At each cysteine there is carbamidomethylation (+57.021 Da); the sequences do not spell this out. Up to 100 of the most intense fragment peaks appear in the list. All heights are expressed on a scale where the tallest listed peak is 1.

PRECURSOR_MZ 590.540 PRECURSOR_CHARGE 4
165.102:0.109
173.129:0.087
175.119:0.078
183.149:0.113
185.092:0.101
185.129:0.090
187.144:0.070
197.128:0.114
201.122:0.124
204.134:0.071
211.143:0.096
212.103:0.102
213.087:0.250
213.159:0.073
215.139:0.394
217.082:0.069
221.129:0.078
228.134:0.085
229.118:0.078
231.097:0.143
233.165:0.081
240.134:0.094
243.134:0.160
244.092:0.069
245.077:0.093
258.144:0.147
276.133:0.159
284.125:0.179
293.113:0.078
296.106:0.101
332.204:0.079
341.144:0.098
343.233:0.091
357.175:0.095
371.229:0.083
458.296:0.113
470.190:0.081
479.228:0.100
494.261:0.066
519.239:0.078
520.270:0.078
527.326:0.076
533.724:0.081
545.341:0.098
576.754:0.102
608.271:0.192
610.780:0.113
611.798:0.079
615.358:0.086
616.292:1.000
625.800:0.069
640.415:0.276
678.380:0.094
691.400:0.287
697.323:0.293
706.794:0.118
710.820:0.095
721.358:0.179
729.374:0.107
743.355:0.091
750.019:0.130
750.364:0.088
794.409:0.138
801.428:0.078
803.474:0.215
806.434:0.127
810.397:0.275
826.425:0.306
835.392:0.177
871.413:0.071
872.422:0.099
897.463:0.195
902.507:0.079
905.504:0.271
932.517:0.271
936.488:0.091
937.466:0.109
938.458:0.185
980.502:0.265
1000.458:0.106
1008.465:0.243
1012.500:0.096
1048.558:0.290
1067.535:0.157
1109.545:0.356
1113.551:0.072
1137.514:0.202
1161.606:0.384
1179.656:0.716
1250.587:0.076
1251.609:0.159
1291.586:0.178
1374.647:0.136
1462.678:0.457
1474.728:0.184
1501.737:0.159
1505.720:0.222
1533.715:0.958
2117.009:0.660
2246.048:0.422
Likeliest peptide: LEDEIDRELHPDAPLPNEEK
Est. probability: 0.99
Chemical formula: C101H159N27O38
Theoretical neutral mass: 2358.1339 Da
Protein match: Uncharacterized protein (NEMVEDRAFT_v1g50978, A7S9K2)
Protein positions: 228-247
Organism: Nematostella vectensis
Order not fixed by the main ion series: D3-R7, N17-K20
Labelled peaks: {"616.292": "y5", "1533.715": "b13", "2117.009": "y18", "1462.678": "b12", "2246.048": "y19", "215.139": "a2", "1109.545": "y10", "826.425": "y7", "1505.720": "a13", "897.463": "y8", "284.125": "int(PDA)", "243.134": "b2", "258.144": "y2-H2O", "729.374": "y6", "1000.458": "b8", "872.422": "b15^2+", "341.144": "int(PNE)", "1012.500": "y9", "470.190": "int(PNEE)", "519.239": "y4", "1250.587": "b10", "1113.551": "b9", "871.413": "b7", "625.800": "b10^2+", "494.261": "int(PDAPL)"}

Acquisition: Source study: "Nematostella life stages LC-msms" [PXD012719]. Species of origin: Nematostella vectensis. Proteins were subjected to digestion with trypsin. MS instrument: Q Exactive. Processing: isotope clusters collapsed and converted to charge 1; other peaks left as measured.